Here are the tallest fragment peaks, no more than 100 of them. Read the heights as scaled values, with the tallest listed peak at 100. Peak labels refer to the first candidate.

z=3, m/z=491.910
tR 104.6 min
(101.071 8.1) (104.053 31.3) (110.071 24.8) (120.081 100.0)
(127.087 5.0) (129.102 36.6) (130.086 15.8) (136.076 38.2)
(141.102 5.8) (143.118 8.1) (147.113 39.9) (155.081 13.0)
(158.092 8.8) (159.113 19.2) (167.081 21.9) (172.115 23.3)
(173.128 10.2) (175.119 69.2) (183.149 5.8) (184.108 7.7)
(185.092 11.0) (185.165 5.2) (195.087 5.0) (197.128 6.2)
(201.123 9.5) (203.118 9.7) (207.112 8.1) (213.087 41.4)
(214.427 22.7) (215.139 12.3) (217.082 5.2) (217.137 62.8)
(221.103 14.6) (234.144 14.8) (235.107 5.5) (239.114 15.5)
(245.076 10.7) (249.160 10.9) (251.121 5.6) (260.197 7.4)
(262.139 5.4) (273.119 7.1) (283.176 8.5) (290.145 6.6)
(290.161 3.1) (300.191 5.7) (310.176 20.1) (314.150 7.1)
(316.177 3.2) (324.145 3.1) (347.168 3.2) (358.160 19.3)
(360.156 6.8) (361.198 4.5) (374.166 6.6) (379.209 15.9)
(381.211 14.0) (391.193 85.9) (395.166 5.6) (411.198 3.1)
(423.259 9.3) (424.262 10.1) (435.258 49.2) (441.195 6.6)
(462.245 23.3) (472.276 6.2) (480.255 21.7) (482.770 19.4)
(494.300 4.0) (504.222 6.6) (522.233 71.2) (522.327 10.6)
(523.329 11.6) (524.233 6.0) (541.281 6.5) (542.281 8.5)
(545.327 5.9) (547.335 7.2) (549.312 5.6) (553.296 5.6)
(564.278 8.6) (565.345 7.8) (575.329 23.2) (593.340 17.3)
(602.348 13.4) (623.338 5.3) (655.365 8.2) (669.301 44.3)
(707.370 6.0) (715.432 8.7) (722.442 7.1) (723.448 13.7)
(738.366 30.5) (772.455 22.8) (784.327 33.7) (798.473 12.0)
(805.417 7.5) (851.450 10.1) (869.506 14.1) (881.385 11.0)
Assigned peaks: 175.119 -> y1 +R, 290.145 -> y2 +D, 391.193 -> y3 +T, 522.233 -> y4 +M, 669.301 -> y5 +F, 784.327 -> y6 +D, 881.385 -> y7 +P, 441.195 -> y7++, 379.209 -> b3 +LQH, 480.255 -> b4 +T, 593.340 -> b5 +L, 805.417 -> b7 +PD, 158.092 -> y1-NH3, 273.119 -> y2-NH3, 374.166 -> y3-NH3, 504.222 -> y4-H2O, 361.198 -> b3-H2O, 462.245 -> b4-H2O, 575.329 -> b5-H2O, 565.345 -> a5, 360.156 -> PDF internal, 101.071 -> imm(Q), 104.053 -> imm(M), 110.071 -> imm(H), 120.081 -> imm(F)
Suggested sequence: LQHTLPDFMTDR (99%)
Molecular formula: C64H100N18O20S
Calculated mass: 1472.7082 Da
Explained intensity: 40%
Cleavages seen: 9 of 11
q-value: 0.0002
Measured neutral mass: 1472.708 Da
Order taken from the database: L1-H3

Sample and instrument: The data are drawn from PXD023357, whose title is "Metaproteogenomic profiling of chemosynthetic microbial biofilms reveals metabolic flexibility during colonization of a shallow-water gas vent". The sample: organism: microbial mat metagenome (Epsilon- and Gammaproteobacteria); material: filamentous microbial biofilm; setting: shallow-water marine gas vent, about 3 m depth; extract: total protein, Laemmli buffer and urea, in-gel trypsin digest; method: label-free nanoLC-MS/MS, C18, Q Exactive HF, data-dependent acquisition. Peptides were produced with trypsin as the protease.